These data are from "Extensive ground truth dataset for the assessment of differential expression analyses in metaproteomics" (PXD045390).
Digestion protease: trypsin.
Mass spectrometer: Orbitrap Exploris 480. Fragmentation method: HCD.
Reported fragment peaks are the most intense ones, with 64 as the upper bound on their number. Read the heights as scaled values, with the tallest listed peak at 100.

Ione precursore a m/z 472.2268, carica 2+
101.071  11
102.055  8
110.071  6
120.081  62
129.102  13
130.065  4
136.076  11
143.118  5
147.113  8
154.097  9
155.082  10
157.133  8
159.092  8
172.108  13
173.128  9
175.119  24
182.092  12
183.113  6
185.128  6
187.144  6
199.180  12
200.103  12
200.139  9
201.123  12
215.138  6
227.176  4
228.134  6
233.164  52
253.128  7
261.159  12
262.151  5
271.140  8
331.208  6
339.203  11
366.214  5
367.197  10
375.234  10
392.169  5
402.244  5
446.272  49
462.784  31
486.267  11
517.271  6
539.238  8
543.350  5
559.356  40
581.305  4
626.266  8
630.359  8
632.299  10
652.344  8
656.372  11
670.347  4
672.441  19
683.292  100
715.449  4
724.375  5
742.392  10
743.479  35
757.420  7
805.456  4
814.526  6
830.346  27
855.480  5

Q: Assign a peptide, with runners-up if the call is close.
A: LFGSFGC[+57.0215]R
Estimated confidence: high

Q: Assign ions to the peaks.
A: imm. F (120.081), y1 (175.119), a2 (233.164), b2 (261.159), y3 (392.169), y4 (539.238), y5 (626.266), y6 (683.292)
Likely co-fragmented peptide: QAALIALSR (2+, m/z 471.79): b2 (200.103), y2 (262.151), b3 (271.140), y3 (375.234), y4 (446.272), y5 (559.356), y6 (672.441), y7 (743.479)